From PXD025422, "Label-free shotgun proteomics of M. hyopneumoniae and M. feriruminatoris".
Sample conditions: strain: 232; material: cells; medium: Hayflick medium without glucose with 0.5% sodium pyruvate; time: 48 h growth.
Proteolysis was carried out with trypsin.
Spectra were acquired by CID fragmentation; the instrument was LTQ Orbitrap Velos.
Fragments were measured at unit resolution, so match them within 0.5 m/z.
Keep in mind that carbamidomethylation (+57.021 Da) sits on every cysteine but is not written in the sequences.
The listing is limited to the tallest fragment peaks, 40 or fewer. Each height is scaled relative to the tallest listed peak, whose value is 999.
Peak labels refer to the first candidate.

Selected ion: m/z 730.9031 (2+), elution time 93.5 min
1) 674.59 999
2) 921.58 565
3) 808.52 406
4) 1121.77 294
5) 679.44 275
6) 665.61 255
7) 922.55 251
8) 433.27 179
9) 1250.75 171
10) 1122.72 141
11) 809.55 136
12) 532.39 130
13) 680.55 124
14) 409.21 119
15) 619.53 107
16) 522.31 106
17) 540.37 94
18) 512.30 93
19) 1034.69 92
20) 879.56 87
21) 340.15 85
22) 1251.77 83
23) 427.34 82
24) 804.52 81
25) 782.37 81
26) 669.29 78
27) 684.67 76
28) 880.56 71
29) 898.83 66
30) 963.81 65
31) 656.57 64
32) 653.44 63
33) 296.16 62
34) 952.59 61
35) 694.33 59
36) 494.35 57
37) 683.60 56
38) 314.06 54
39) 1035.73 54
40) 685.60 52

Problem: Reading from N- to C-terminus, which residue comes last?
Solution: Lysine, written K.

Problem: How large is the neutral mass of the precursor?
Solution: 1459.792 Da, calculated as (m/z − 1.00728) × 2.

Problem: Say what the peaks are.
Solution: 674.59 y12^2, 921.58 y8, 808.52 y7, 1121.77 y10, 679.44 y6, 665.61 y12-H2O^2, 922.55 y8 iso1, 433.27 y4, 1250.75 y11, 1122.72 y10 iso1, 809.55 y7 iso1, 532.39 y5, 680.55 y6 iso1, 409.21 b4-H2O, 522.31 b5-H2O, 540.37 b5, 512.30 a5, 1034.69 y9, 340.15 b3 or y6^2, 1251.77 y11 iso1, 427.34 b4, 782.37 b7, 653.44 b6, 1035.73 y9 iso1

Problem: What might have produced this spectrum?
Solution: IPESILEFVGQTK
Match confidence: high, 99%

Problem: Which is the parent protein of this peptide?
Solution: DNA topoisomerase (ATP-hydrolyzing) (parE, Q602B5, Mesomycoplasma hyopneumoniae), residues 323 to 335.

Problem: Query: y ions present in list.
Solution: y4, y5, y6, y7, y8, y9, y10, y11 and y12.